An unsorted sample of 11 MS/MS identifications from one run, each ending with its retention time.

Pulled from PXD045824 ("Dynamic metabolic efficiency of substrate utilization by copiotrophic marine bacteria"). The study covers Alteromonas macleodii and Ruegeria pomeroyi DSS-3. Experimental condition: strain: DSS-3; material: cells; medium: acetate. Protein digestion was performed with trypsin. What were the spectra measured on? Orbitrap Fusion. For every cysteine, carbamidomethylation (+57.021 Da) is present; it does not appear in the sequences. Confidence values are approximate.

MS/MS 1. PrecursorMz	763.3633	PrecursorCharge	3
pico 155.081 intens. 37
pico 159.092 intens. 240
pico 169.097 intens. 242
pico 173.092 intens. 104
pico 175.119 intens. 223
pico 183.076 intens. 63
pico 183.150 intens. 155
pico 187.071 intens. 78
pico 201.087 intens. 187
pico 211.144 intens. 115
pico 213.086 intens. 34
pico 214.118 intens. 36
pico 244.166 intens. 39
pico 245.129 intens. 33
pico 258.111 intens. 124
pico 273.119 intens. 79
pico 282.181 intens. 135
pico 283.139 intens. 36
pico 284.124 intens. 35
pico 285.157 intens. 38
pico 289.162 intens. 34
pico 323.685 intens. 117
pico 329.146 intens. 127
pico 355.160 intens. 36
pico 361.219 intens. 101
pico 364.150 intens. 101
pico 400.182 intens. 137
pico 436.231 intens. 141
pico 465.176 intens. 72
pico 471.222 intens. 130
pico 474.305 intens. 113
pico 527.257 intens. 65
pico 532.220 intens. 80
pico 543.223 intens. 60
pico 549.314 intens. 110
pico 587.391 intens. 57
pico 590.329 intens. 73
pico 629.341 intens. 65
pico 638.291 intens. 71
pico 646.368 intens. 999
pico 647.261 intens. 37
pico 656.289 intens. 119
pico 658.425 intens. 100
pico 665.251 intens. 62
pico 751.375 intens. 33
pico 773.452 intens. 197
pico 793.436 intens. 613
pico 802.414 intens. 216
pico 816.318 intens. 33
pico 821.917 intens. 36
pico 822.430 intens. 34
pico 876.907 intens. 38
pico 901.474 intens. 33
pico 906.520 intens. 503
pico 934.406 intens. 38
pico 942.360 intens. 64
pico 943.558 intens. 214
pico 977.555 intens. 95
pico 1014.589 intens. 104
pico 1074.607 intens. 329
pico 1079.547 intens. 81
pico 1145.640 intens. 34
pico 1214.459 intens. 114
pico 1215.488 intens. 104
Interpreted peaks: 175.119: y1 +R, 289.162: y2 +N, 436.231: y3 +F, 549.314: y4 +L, 646.368: y5 +P, 323.685: y5²⁺, 793.436: y6 +F, 906.520: y7 +L, 977.555: y8 +A, 1074.607: y9 +P, 201.087: b2 +EA, 364.150: b3 +Y, 665.251: b5 +WD, 942.360: b8 +GGY, 629.341: y5-NH3, 183.076: b2-H2O, 532.220: b4-H2O, 173.092: a2, 169.097: PA internal, 183.150: PL-CO internal, 211.144: PL internal, 245.129: FP internal, 273.119: TGN internal, 282.181: PAL internal, 283.139: NPA internal, 465.176: YWD internal, 159.092: imm W
Peptide candidates:
#1 EAYWDGGYTGNPALFPLFNR, 0.99
Apparently also in the isolation window: GSEVGAHILSGAVLDPCGLDALIPDWKEK/4 at m/z 762.64, with 590.329: y4, 638.291: b7, 751.375: b8, 802.414: y6, 1079.547: b12
RT (min): 131.7

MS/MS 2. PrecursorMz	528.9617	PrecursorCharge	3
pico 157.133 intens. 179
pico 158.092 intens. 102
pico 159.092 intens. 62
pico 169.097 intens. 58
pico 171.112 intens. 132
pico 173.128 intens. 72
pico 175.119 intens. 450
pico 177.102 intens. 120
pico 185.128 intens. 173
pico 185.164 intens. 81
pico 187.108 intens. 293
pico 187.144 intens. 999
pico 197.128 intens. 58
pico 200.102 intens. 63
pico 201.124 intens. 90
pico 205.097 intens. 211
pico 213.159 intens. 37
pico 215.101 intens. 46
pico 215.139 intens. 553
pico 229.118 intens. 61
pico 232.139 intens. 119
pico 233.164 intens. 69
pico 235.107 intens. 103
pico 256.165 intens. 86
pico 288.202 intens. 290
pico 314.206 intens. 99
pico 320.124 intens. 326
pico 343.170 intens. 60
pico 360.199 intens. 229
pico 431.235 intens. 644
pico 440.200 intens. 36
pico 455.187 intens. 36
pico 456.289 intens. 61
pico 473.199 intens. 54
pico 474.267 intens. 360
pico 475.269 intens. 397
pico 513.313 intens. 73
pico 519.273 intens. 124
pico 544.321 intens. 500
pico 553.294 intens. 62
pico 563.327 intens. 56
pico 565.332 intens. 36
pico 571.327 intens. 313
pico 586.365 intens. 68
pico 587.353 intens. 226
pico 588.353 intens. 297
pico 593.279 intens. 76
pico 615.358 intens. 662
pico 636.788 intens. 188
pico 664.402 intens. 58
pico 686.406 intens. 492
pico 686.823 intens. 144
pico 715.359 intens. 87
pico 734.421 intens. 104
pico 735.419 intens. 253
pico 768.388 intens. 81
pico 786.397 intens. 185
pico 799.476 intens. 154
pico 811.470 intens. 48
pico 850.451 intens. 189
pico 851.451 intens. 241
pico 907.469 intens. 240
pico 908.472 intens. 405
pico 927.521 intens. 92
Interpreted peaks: 175.119: y1 +R, 232.139: y2 +G, 360.199: y3 +Q, 431.235: y4 +A, 544.321: y5 +L, 615.358: y6 +A, 799.476: y8 +LA, 927.521: y10 +GA, 215.139: b2 +TL, 314.206: b3 +V, 456.289: b5 +AA, 715.359: b8 +DSG, 786.397: b9 +A, 158.092: y1-NH3, 343.170: y3-NH3, 197.128: b2-H2O, 553.294: b6-H2O, 768.388: b9-H2O, 187.144: a2, 157.133: AL-CO internal, 171.112: VA internal, 185.128: AL internal, 185.164: LV-CO internal, 200.102: AQ internal, 213.159: LV internal, 256.165: ALA internal
Peptide candidates:
#1 TLVAADSGALAALAQGR, 0.99
RT (min): 102.4

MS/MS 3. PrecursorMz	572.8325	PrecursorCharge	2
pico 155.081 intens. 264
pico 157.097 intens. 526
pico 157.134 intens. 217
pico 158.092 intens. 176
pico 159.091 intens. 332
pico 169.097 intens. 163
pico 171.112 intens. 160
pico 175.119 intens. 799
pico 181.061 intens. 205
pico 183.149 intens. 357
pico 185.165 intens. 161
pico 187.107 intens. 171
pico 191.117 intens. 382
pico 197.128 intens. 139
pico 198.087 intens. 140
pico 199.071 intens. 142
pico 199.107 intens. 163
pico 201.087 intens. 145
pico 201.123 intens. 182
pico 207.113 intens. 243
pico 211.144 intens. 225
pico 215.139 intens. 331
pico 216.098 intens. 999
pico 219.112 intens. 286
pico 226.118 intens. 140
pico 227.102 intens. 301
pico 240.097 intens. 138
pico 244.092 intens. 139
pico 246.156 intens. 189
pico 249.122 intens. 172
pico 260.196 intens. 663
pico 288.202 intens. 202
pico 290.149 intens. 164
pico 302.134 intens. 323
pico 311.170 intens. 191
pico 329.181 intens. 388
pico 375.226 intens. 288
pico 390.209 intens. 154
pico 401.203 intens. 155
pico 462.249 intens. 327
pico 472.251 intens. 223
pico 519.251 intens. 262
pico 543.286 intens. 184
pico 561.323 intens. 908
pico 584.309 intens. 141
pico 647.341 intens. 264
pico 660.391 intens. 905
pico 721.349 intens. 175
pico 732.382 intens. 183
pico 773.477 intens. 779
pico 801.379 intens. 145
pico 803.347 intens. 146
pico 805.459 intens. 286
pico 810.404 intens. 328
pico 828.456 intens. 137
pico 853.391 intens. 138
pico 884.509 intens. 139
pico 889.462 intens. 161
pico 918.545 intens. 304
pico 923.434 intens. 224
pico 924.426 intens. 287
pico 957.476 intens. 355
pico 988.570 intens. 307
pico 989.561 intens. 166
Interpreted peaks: 260.196: y2 +LK, 375.226: y3 +D, 561.323: y5 +SV, 660.391: y6 +V, 773.477: y7 +L, 988.570: y9 +SQ, 157.097: b2 +GV, 884.509: y8-NH3, 226.118: b3-H2O, 302.134: SVD internal, 311.170: SQL-H2O internal, 329.181: SQL internal, 401.203: VSVD internal
Peptide candidates:
#1 GVSQLVSVDLK, 0.99
RT (min): 86.9

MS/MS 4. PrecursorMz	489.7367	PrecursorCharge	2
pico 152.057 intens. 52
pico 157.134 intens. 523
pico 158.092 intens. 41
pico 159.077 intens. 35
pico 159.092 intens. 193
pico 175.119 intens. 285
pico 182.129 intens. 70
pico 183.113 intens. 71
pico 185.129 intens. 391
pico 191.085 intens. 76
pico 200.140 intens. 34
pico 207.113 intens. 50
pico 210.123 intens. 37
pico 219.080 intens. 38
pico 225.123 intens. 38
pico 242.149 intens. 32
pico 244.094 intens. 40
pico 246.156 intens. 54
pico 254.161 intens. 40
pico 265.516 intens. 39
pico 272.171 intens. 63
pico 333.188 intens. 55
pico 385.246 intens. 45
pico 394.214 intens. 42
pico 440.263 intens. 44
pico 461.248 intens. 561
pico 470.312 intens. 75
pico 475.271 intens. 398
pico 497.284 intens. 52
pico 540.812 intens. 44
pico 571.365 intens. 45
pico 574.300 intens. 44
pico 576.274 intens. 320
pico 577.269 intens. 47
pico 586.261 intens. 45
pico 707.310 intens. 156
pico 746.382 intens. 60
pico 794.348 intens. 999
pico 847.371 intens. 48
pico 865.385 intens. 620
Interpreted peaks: 175.119: y1 +R, 333.188: y3 +GT, 461.248: y4 +Q, 576.274: y5 +D, 707.310: y6 +M, 794.348: y7 +S, 865.385: y8 +A, 185.129: b2 +IA, 158.092: y1-NH3, 847.371: y8-H2O, 157.134: a2, 159.077: AS internal, 191.085: SM-CO internal, 219.080: SM internal, 244.094: DQ internal
Peptide candidates:
#1 IASMDQGTR, 0.99
RT (min): 35.9

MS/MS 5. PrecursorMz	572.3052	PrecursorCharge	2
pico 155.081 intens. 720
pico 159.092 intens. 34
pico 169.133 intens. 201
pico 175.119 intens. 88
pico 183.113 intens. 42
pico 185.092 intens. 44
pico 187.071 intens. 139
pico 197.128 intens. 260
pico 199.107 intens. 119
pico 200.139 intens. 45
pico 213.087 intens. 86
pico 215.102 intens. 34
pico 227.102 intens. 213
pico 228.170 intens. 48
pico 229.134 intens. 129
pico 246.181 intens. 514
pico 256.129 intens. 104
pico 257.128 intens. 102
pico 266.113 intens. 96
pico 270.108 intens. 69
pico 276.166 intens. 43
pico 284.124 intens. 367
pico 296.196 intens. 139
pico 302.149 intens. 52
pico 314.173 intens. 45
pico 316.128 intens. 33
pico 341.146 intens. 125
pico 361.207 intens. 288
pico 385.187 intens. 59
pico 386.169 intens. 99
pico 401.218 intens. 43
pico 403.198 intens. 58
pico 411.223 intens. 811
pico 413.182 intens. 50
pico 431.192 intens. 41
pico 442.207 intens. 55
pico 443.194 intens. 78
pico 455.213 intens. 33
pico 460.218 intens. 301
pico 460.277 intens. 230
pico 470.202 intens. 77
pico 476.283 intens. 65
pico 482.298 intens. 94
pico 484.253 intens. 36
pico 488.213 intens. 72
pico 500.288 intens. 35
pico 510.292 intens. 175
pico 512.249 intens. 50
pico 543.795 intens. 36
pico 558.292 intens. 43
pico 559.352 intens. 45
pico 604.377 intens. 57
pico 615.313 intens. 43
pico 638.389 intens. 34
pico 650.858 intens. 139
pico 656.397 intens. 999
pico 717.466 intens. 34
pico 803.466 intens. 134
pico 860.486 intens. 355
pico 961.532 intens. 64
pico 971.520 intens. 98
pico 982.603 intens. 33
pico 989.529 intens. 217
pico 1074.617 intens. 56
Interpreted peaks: 246.181: y2 +VK, 361.207: y3 +D, 460.277: y4 +V, 656.397: y6 +PV, 803.466: y7 +F, 860.486: y8 +G, 989.529: y9 +E, 543.795: y10²⁺ +P, 155.081: b2 +GP, 284.124: b3 +E, 341.146: b4 +G, 488.213: b5 +F, 228.170: y2-H2O, 638.389: y6-H2O, 971.520: y9-H2O, 266.113: b3-H2O, 470.202: b5-H2O, 256.129: a3, 460.218: a5, 169.133: PV-CO internal, 187.071: EG internal, 197.128: PV internal, 199.107: PE-CO internal, 215.102: VD internal, 227.102: PE internal, 296.196: PVV internal, 302.149: GFP internal, 314.173: VVD internal, 401.218: GFPV internal, 411.223: PVVD internal, 431.192: PEGF internal, 510.292: PVVDV internal
Peptide candidates:
#1 GPEGFPVVDVK, 0.99
Apparently also in the isolation window: AAGPDPELDELKTSIR/3 at m/z 571.30, with 175.119: y1, 476.283: y4, 604.377: y5, 961.532: y8, 1074.617: y9
RT (min): 81.9

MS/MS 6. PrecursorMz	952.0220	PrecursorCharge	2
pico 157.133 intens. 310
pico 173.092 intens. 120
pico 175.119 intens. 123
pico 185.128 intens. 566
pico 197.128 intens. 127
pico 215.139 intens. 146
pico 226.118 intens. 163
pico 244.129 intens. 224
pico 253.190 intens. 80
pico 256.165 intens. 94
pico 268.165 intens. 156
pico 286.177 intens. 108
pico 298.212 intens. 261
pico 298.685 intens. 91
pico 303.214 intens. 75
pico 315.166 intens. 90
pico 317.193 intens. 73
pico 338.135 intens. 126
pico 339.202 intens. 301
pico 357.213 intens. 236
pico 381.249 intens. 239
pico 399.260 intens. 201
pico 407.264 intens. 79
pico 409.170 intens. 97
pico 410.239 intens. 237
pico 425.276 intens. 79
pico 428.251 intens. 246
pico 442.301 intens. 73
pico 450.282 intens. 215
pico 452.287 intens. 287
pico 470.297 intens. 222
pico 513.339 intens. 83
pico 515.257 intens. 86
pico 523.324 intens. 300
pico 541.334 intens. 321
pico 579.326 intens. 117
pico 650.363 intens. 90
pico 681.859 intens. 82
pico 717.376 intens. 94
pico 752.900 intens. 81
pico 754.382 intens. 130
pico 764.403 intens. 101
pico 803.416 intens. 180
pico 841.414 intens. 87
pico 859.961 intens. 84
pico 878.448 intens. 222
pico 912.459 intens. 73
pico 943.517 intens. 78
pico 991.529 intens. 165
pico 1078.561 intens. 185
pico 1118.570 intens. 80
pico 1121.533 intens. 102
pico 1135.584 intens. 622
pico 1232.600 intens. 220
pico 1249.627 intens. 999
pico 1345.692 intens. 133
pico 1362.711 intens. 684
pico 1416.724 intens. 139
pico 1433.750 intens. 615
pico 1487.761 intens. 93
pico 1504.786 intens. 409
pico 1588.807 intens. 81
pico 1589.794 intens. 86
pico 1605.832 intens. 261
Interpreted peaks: 303.214: y2 +RK, 450.282: y3 +F, 579.326: y4 +E, 650.363: y5 +A, 764.403: y6 +N, 878.448: y7 +N, 991.529: y8 +L, 1078.561: y9 +S, 1135.584: y10 +G, 1249.627: y11 +N, 1362.711: y12 +L, 681.859: y12²⁺, 1433.750: y13 +A, 717.376: y13²⁺, 1504.786: y14 +A, 752.900: y14²⁺, 1605.832: y15 +T, 803.416: y15²⁺, 859.961: y16²⁺ +L, 185.128: b2 +AL, 298.212: b3 +L, 399.260: b4 +T, 470.297: b5 +A, 541.334: b6 +A, 1232.600: y11-NH3, 1345.692: y12-NH3, 1416.724: y13-NH3, 1487.761: y14-NH3, 1588.807: y15-NH3, 381.249: b4-H2O, 452.287: b5-H2O, 523.324: b6-H2O, 157.133: a2, 442.301: a5, 513.339: a6, 943.517: prec-NH3²⁺, 173.092: TA internal, 197.128: LT-H2O internal, 215.139: LT internal, 226.118: TAA-H2O internal, 244.129: TAA internal, 256.165: AAL internal, 268.165: LTA-H2O internal, 286.177: LTA internal, 315.166: SLN internal, 357.213: LTAA internal
Peptide candidates:
#1 ALLTAALNGSLNNAEFRK, 0.99
RT (min): 99.5

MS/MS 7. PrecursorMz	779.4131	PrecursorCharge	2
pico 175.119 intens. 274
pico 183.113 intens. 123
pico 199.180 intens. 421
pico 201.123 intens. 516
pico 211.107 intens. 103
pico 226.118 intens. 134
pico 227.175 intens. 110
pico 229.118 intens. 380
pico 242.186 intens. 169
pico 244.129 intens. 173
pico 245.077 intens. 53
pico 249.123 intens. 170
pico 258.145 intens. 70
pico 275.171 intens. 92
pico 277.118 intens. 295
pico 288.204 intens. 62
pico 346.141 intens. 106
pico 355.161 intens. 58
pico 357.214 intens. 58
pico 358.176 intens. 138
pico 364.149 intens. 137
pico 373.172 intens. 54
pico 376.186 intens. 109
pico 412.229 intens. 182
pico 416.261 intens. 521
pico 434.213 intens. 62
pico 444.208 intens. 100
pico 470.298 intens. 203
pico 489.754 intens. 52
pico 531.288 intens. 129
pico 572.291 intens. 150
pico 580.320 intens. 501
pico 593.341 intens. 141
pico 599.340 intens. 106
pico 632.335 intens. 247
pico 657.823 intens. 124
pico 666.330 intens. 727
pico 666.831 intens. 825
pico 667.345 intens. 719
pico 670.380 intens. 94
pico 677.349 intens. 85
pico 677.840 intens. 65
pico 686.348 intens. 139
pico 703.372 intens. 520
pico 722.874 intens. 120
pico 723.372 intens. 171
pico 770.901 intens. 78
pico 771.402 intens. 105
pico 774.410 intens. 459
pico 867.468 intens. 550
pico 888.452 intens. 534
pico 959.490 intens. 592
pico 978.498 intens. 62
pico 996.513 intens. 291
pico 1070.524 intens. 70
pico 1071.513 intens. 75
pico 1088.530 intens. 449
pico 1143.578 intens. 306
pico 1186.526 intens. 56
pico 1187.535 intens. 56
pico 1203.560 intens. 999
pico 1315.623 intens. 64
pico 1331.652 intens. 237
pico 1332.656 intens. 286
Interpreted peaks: 175.119: y1 +R, 288.204: y2 +I, 416.261: y3 +Q, 531.288: y4 +D, 632.335: y5 +T, 703.372: y6 +A, 774.410: y7 +A, 888.452: y8 +N, 959.490: y9 +A, 1088.530: y10 +E, 1203.560: y11 +D, 1331.652: y12 +K, 666.330: y12²⁺, 722.874: y13²⁺ +L, 227.175: b2 +LL, 470.298: b4 +KD, 599.340: b5 +E, 670.380: b6 +A, 686.348: y6-NH3, 1070.524: y10-H2O, 1071.513: y10-NH3, 1186.526: y11-NH3, 657.823: y12-NH3²⁺, 199.180: a2, 770.901: prec-NH3²⁺, 242.186: LK internal, 244.129: KD internal, 245.077: DE internal, 355.161: KDE-H2O internal, 357.214: LKD internal, 373.172: KDE internal, 444.208: KDEA internal, 666.831: y12²⁺ isotope, 723.372: y13²⁺ isotope, 771.402: prec-NH3²⁺ isotope, 1187.535: y11-NH3 isotope, 1332.656: y12 isotope
Peptide candidates:
#1 LLKDEANAATDQIR, 0.99
RT (min): 60.4

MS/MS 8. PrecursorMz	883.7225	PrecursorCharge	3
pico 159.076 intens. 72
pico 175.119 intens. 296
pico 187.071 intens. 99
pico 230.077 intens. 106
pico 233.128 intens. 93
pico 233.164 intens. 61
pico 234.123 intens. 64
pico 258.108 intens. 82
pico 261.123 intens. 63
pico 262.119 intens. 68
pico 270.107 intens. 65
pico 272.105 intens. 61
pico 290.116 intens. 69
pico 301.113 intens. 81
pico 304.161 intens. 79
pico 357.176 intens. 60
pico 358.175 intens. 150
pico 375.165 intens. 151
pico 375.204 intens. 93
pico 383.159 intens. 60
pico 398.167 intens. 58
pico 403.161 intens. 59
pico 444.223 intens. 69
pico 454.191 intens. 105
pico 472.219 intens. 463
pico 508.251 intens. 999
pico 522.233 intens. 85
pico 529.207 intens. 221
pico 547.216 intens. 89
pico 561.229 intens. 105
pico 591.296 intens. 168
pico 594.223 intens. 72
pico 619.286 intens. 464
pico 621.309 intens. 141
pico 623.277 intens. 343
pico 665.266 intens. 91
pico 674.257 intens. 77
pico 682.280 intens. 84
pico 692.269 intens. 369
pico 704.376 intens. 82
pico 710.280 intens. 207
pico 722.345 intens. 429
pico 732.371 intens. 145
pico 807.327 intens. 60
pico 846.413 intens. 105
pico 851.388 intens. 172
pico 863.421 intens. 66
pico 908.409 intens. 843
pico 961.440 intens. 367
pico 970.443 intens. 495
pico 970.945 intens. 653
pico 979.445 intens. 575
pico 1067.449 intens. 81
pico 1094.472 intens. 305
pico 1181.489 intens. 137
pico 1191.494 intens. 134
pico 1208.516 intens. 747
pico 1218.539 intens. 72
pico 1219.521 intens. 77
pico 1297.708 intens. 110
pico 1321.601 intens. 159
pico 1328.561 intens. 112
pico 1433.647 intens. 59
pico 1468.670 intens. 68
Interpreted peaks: 175.119: y1 +R, 304.161: y2 +E, 508.251: y4 +GF, 623.277: y5 +D, 722.345: y6 +V, 851.388: y7 +E, 908.409: y8 +G, 979.445: y9 +A, 1094.472: y10 +D, 1208.516: y11 +N, 1321.601: y12 +I, 1468.670: y13 +F, 970.443: y17²⁺, 290.116: b3 +MGT, 547.216: b6 +EGA, 710.280: b7 +Y, 807.327: b8 +P, 1067.449: b10 +PY, 1181.489: b11 +N, 1328.561: b12 +F, 961.440: y9-H2O, 1191.494: y11-NH3, 272.105: b3-H2O, 529.207: b6-H2O, 692.269: b7-H2O, 262.119: a3, 159.076: GT internal, 187.071: EG internal, 230.077: ND internal, 233.128: YP-CO internal, 258.108: EGA internal, 261.123: YP internal, 301.113: NDA internal, 357.176: AGEV internal, 358.175: YPP internal, 375.165: PYN internal, 375.204: NFI internal, 472.219: PPYN internal, 522.233: PYNF internal, 619.286: PPYNF internal, 732.371: PPYNFI internal, 970.945: y17²⁺ isotope
Peptide candidates:
#1 MGTEGAYPPYNFINDAGEVDGFER, 0.99
RT (min): 119.2

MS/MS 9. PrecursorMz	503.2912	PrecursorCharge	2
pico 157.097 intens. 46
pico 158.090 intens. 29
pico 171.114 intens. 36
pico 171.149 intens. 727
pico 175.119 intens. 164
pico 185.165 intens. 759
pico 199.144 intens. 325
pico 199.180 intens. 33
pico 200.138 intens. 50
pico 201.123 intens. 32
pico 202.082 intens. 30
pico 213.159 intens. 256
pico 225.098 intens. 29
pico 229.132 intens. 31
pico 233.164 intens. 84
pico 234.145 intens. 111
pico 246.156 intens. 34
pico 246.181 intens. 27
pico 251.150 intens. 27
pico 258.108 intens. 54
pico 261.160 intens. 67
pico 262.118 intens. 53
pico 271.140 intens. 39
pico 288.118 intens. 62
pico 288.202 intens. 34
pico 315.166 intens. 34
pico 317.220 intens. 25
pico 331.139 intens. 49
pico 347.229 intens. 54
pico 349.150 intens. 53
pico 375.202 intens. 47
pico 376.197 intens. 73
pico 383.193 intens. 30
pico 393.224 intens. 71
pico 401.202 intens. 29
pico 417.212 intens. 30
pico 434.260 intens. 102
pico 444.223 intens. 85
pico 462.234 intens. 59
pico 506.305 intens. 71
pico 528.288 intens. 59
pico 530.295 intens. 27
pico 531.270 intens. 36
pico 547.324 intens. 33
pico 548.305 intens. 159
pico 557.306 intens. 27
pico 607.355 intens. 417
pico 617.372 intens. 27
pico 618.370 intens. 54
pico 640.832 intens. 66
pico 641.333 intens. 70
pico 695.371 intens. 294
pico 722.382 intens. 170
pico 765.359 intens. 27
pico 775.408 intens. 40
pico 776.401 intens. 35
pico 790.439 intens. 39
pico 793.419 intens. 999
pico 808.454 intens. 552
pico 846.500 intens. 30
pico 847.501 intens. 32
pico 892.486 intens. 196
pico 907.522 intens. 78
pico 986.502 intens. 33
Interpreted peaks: 175.119: y1 +R, 246.156: y2 +A, 393.224: y3 +F, 506.305: y4 +L, 607.355: y5 +T, 722.382: y6 +D, 793.419: y7 +A, 892.486: y8 +V, 213.159: b2 +IV, 158.090: y1-NH3, 229.132: y2-NH3, 376.197: y3-NH3, 775.408: y7-H2O, 185.165: a2, 171.114: VA internal, 233.164: LF-CO internal, 261.160: LF internal, 288.118: ADT internal, 401.202: ADTL internal
Peptide candidates:
#1 IVADTLFAR, 0.99
Apparently also in the isolation window: VVLFNSLSK/2 at m/z 503.80, with 199.144: b2, 234.145: y2, 347.229: y3, 434.260: y4, 548.305: y5, 695.371: y6, 808.454: y7, 907.522: y8
RT (min): 82.4

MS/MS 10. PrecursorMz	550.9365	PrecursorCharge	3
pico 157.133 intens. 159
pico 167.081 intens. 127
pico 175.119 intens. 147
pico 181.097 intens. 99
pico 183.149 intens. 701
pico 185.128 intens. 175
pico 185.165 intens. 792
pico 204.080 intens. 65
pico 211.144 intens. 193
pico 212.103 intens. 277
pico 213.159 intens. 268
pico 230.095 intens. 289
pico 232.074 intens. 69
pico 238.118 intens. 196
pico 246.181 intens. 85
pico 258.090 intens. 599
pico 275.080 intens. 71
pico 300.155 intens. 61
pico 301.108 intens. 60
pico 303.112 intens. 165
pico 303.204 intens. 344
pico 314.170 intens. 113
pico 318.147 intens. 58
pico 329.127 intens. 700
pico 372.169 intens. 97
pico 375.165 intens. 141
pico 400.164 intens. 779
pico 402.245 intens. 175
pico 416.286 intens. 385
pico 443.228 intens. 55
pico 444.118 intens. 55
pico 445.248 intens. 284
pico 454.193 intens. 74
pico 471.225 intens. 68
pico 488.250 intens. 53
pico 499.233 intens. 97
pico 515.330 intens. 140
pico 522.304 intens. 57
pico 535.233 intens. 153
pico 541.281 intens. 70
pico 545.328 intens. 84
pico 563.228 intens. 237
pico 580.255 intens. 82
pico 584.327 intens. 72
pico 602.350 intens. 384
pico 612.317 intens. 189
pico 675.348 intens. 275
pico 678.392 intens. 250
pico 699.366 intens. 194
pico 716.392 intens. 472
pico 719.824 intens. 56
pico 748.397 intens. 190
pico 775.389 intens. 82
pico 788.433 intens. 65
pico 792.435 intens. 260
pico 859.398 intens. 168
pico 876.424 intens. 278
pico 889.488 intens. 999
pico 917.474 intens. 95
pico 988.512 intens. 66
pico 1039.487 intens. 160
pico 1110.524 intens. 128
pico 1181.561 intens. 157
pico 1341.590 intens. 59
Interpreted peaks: 246.181: y2 +VK, 303.204: y3 +G, 416.286: y4 +L, 545.328: y5 +E, 602.350: y6 +G, 716.392: y7 +N, 876.424: y8 +C, 1039.487: y9 +Y, 1110.524: y10 +A, 1181.561: y11 +A, 1341.590: y12 +C, 719.824: y13²⁺ +P, 213.159: b2 +VL, 541.281: b5 +PCA, 612.317: b6 +A, 699.366: y7-NH3, 859.398: y8-NH3, 185.165: a2, 300.155: GEL internal, 303.112: CAA internal, 329.127: PCA internal, 400.164: PCAA internal, 563.228: PCAAY internal
Peptide candidates:
#1 VLPCAAYCNGELGVK, 0.99
RT (min): 78.9

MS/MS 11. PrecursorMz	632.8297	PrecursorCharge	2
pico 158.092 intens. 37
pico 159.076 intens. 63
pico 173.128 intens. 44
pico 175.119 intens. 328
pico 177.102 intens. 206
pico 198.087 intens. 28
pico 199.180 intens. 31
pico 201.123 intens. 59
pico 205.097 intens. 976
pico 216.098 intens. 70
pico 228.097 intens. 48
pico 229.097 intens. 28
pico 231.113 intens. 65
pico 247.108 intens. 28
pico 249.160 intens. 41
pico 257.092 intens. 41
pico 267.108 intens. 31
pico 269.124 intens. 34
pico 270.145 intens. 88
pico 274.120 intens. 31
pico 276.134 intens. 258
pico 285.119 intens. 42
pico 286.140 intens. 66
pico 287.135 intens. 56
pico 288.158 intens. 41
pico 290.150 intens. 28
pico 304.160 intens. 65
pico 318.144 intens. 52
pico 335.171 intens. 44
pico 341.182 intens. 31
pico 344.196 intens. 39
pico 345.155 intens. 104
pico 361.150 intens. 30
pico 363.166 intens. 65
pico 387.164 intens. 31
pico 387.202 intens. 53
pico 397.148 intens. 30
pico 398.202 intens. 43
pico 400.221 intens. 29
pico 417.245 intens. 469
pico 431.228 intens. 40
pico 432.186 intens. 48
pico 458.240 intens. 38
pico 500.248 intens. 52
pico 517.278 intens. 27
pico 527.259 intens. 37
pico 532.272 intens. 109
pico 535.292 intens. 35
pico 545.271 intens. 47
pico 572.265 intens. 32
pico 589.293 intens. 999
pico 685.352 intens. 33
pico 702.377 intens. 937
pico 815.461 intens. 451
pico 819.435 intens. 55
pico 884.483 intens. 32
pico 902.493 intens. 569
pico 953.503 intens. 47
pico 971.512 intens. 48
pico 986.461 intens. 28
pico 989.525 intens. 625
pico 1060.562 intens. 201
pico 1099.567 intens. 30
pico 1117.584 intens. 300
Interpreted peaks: 175.119: y1 +R, 304.160: y2 +E, 417.245: y3 +I, 532.272: y4 +D, 589.293: y5 +G, 702.377: y6 +L, 815.461: y7 +L, 902.493: y8 +S, 989.525: y9 +S, 1060.562: y10 +A, 1117.584: y11 +G, 205.097: b2 +FG, 276.134: b3 +A, 363.166: b4 +S, 158.092: y1-NH3, 287.135: y2-NH3, 400.221: y3-NH3, 572.265: y5-NH3, 685.352: y6-NH3, 884.483: y8-H2O, 971.512: y9-H2O, 1099.567: y11-H2O, 345.155: b4-H2O, 432.186: b5-H2O, 545.271: b6-H2O, 177.102: a2, 335.171: a4, 159.076: AS internal, 173.128: SL-CO internal, 198.087: GAS-H2O internal, 201.123: SL internal, 216.098: GAS internal, 270.145: SSL-H2O internal, 286.140: LGD internal, 288.158: SSL internal
Peptide candidates:
#1 FGASSLLGDIER, 0.99
RT (min): 105.2